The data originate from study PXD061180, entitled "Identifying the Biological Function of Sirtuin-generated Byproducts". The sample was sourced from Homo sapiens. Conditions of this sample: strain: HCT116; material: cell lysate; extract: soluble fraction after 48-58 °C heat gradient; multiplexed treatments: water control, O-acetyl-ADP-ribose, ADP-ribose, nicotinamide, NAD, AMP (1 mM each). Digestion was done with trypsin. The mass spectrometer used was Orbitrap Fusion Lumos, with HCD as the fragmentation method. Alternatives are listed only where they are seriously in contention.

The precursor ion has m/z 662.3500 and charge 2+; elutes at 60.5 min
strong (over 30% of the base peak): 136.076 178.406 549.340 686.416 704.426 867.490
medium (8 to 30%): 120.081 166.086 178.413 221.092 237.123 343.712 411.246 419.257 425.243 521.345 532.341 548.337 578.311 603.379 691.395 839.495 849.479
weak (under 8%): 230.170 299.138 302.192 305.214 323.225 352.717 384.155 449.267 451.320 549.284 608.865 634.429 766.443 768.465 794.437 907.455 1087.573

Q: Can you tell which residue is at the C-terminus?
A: Phenylalanine (F)

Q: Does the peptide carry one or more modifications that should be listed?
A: Yes. To be listed: a TMTpro tag on the N-terminus.

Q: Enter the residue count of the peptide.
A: It contains 9 residues.

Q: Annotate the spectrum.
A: y1 166.09, y2 237.12, b1 419.26, b2 532.34, b3 603.38, b4 704.43, b5 867.49, b7 1087.57, b4-H2O 686.42, b5-H2O 849.48, a5 839.50, internal YG 221.09, internal YYG 384.16, Imm-F 120.08, Imm-Y 136.08, tag ion 305.21

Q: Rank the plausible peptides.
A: (tmtpro)-NIATYYGAF (secure, 99%)

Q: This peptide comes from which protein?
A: TRAF2 and NCK-interacting protein kinase (TNIK, Q9UKE5), residues 81 to 89 (other genes whose proteins hold it: 2).

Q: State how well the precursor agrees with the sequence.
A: Theory gives m/z 662.3488; the error is then +1.7 ppm.

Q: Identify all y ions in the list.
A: y1 and y2.

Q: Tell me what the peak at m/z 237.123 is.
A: m/z 237.123 = y2; the last 2 residues (AF), charge 1+.